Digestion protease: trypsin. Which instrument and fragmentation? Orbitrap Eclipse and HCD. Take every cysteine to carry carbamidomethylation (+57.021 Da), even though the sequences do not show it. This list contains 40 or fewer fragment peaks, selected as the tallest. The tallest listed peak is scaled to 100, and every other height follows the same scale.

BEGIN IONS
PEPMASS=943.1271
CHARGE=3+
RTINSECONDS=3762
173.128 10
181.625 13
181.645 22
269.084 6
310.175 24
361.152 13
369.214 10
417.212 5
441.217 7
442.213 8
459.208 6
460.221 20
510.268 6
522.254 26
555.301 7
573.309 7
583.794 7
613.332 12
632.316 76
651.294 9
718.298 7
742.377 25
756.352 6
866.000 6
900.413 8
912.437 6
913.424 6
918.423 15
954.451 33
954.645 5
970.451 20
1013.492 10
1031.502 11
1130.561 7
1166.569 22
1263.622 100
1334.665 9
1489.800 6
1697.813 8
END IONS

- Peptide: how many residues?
  Length: 25 residues.

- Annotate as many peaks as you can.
  1263.622 y11 | 632.316 y11++ | 522.254 y4 | 310.175 y2 | 1166.569 y10 | 970.451 y8 | 460.221 b4 | 918.423 b8 | 361.152 b3 | 613.332 int PPVGYV | 1031.502 b9 | 173.128 a2 | 1013.492 b9-H2O | 1334.665 y12 | 651.294 y5 | 1697.813 y15 | 900.413 b8-H2O | 442.213 b4-H2O | 573.309 b5 | 1130.561 b10 | 583.794 y10++ | 555.301 b5-H2O | 913.424 y7 | 459.208 int IETD | 417.212 int PVGY

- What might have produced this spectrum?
  * SICVIETDLVTDFAPPVGYVEPDYK, probability 0.99

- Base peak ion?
  You are looking at y11 at m/z 1263.622, which corresponds to the last 11 residues (PPVGYVEPDYK), charge 1+.

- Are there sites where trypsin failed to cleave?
  Missed sites: 0.

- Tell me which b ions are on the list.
  b3, b4, b5, b8, b9 and b10.